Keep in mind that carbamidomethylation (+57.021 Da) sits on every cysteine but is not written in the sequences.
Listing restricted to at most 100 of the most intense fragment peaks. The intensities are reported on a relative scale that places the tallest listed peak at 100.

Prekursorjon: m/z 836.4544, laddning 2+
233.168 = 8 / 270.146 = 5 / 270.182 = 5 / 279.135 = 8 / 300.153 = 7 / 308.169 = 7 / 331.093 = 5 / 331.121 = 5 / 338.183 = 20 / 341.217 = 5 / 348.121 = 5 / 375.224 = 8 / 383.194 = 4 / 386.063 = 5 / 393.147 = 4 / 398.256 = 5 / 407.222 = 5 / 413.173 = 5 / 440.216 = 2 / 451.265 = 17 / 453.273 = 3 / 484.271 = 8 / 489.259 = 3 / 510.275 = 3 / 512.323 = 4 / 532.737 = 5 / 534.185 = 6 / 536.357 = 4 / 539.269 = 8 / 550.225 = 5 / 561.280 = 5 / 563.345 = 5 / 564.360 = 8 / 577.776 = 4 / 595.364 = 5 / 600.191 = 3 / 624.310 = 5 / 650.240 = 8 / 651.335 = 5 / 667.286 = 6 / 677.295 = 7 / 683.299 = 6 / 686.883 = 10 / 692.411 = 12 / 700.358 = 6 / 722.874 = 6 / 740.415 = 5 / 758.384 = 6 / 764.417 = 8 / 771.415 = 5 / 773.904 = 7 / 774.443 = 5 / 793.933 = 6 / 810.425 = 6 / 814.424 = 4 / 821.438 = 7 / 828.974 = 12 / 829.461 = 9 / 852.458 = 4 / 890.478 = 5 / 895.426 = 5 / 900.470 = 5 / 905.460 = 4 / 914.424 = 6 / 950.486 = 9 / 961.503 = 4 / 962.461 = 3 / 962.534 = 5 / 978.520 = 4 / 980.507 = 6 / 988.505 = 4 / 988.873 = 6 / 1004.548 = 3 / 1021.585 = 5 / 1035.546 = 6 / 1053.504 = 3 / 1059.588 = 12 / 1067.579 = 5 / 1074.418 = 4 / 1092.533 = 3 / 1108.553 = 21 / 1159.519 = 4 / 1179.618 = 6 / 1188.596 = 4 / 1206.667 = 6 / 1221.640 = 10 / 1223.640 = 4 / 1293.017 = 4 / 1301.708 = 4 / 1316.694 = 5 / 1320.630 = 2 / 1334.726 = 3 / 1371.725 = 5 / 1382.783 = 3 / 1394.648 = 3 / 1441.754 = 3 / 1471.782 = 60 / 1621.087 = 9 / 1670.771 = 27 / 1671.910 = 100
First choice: SLHLIQESLEFIDK, probability 0.99
Molecular formula: C76H122N18O24
Calculated monoisotopic mass: 1670.8879 Da
Cleavages seen: 8 of 13
Protein's organism: Mus musculus
Precursor neutral mass: 1670.894 Da
Residues the ladder does not order: S1-L2, E7-S8, E10-F11, I12-K14
Explained peaks:
- 338.183: b3
- 375.224: y3
- 451.265: b4
- 536.357: a5
- 564.360: b5
- 651.335: y5
- 692.411: b6
- 764.417: y6
- 890.478: b8-H2O
- 980.507: y8
- 1004.548: b9-NH3
- 1108.553: y9
- 1221.640: y10
- 1316.694: y11-H2O
- 1334.726: y11
- 1471.782: y12

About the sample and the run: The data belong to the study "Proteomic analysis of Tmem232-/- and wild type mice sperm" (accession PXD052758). Sample source (organism): Mus musculus. Sample conditions: material: sperm from caudal epididymis; time: 8 weeks old; multiplexed genotypes: Tmem232 knockout and wild type. Proteolytic enzyme: trypsin. Measured on timsTOF Pro. Charge deconvolution was applied to those fragments whose charge was readable.